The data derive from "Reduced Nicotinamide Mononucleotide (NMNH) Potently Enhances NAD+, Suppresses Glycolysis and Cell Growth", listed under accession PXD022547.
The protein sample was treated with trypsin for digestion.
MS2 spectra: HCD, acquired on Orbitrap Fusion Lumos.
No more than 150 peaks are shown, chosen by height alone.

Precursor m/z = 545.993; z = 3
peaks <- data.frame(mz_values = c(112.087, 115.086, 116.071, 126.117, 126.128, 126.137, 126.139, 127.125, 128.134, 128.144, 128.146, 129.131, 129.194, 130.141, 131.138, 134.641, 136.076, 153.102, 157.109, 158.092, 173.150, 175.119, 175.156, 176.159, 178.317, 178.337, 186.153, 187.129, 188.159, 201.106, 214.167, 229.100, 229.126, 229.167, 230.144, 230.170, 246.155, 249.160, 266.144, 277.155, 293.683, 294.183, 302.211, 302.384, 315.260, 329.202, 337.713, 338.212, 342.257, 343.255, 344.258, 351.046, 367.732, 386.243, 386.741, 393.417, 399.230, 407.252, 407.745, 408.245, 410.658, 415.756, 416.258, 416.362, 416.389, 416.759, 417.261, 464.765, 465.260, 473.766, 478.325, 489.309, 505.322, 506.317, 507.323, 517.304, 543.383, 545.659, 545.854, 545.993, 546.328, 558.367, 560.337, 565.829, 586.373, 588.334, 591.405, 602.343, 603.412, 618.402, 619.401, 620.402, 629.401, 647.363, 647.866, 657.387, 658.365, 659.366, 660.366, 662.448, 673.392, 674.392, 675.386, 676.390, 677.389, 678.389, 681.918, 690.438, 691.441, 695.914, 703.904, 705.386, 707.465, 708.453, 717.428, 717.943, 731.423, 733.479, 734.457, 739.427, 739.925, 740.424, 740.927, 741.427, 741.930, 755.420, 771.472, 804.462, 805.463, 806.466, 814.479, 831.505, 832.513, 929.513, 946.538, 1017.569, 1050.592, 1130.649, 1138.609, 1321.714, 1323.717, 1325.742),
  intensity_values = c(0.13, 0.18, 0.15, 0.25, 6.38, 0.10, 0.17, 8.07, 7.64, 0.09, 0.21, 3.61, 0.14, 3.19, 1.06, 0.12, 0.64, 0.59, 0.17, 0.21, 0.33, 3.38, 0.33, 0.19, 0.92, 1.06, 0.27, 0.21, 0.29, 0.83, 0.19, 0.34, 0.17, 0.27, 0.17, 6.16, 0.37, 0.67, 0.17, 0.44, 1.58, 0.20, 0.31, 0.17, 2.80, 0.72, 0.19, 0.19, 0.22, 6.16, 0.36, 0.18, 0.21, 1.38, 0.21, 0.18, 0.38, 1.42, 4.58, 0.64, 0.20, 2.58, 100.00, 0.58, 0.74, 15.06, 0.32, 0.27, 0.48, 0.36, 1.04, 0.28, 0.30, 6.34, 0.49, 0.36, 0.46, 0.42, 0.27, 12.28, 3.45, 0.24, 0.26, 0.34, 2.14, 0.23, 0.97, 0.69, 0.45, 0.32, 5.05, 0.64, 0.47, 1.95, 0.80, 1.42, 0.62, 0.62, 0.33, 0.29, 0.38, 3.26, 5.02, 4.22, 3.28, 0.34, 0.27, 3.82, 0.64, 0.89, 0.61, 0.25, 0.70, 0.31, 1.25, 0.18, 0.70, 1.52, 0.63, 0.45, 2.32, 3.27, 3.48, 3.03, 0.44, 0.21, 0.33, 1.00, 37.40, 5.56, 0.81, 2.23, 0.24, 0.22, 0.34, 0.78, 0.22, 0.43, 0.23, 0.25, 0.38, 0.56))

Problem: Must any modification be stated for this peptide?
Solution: Yes, specifically a TMT 6/10/11-plex tag on the N-terminus and a TMT 6/10/11-plex tag on K8.

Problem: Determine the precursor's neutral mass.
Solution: Evaluating 3 × (m/z − 1.00728) gives 1634.957 Da.

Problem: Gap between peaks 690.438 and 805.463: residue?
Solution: Difference 115.025, in line with aspartate (D) (residue mass 115.027).

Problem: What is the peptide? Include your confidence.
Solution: [+229.1629]-LYLADPMK[+229.1629]AR
Match confidence: almost certain, 99%
Competing matches: none

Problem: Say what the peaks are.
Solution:
175.119 → y1
246.155 → y2
603.412 → y3
302.211 → y3++
734.457 → y4
367.732 → y4++
831.505 → y5
416.258 → y5++
946.538 → y6
473.766 → y6++
1017.569 → y7
1130.649 → y8
565.829 → y8++
647.363 → y9++
343.255 → b1
506.317 → b2
619.401 → b3
690.438 → b4
805.463 → b5
695.914 → b8++
157.109 → y1-H2O
158.092 → y1-NH3
229.126 → y2-NH3
717.428 → y4-NH3
814.479 → y5-NH3
407.745 → y5-NH3++
929.513 → y6-NH3
464.765 → y6-H2O++
465.260 → y6-NH3++
315.260 → a1
478.325 → a2
591.405 → a3
662.448 → a4
545.993 → p+++
201.106 → internal PM-CO
229.100 → internal PM
249.160 → internal YL-CO
277.155 → internal YL
489.309 → internal MK[+229.1629]
112.087 → Imm-R-NH3
136.076 → Imm-Y
230.170 → intact tag
126.117 → tag reporter
126.128 → tag reporter
126.137 → tag reporter
127.125 → tag reporter
128.134 → tag reporter
129.131 → tag reporter
130.141 → tag reporter
131.138 → tag reporter
344.258 → b1 13C
408.245 → y5-NH3++ 13C
416.759 → y5++ 13C
417.261 → y5++ 13C2
507.323 → b2 13C
546.328 → p+++ 13C
620.402 → b3 13C
647.866 → y9++ 13C
691.441 → b4 13C
806.466 → b5 13C
832.513 → y5 13C

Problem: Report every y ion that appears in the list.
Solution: y1, y2, y3, y4, y5, y6, y7, y8 and y9.

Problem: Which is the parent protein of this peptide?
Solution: Signal recognition particle 9 kDa protein (SRP9, P49458), residues 17 to 26.

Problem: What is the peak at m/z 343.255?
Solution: m/z 343.255 is due to b1, that is, the first residue (L), charge 1+.